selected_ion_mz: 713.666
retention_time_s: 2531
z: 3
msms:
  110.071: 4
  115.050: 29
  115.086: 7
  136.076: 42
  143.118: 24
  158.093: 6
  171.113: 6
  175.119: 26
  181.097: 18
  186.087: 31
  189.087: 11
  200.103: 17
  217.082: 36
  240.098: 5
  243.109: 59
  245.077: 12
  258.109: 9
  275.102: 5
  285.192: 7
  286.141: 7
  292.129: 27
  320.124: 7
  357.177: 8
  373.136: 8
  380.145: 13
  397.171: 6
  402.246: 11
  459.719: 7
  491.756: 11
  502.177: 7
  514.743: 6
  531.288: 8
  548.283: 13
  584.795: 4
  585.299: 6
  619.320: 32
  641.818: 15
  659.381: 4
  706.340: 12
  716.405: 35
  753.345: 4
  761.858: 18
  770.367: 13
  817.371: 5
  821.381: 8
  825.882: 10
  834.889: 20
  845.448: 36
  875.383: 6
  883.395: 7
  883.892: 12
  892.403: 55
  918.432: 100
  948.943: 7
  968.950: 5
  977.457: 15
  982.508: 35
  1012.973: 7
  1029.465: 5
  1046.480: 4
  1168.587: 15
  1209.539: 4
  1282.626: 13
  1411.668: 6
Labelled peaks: 175.119 = y1, 402.246 = y3, 531.288 = y4, 659.381 = y5, 716.405 = y6, 845.448 = y7, 982.508 = y8, 491.756 = y8^2, 1168.587 = y9, 584.795 = y9^2, 1282.626 = y10, 641.818 = y10^2, 1411.668 = y11, 706.340 = y11^2, 770.367 = y12^2, 834.889 = y13^2, 892.403 = y14^2, 948.943 = y15^2, 977.457 = y16^2, 1012.973 = y17^2, 115.050 = b1, 186.087 = b2, 243.109 = b3, 761.858 = y12-NH3^2, 825.882 = y13-H2O^2, 883.395 = y14-H2O^2, 883.892 = y14-NH3^2, 968.950 = y16-NH3^2, 158.093 = a2, 143.118 = int GI-CO, 171.113 = int GI, 217.082 = int DE-CO, 240.098 = int EQ-H2O, 245.077 = int DE, 258.109 = int EQ, 286.141 = int GID, 357.177 = int ENI, 373.136 = int DEQ, 502.177 = int DEQE, 110.071 = immonium H, 585.299 = y9^2 isotope
Possible identities:
1. [Carbamyl]-AAGIDEQENWHEGKENIR (confidence 0.99)
Modifications: carbamylation on the N-terminus
Formula: C89H135N29O33
Calculated monoisotopic mass: 2137.9777 Da
Bond coverage: 16 of 17
Measured neutral mass: 2137.976 Da
Stretches of unproven order: N16-I17

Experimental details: The biological source of the sample is Homo sapiens. Recorded for this sample: clinical group: histologically normal; time: adult; material: spinal cord; extract: basic reversed-phase peptide fractionation; method: basic reversed-phase fractionation, LTQ Orbitrap Elite; fraction: 16. For digestion, trypsin was used. Fragmentation was carried out by HCD.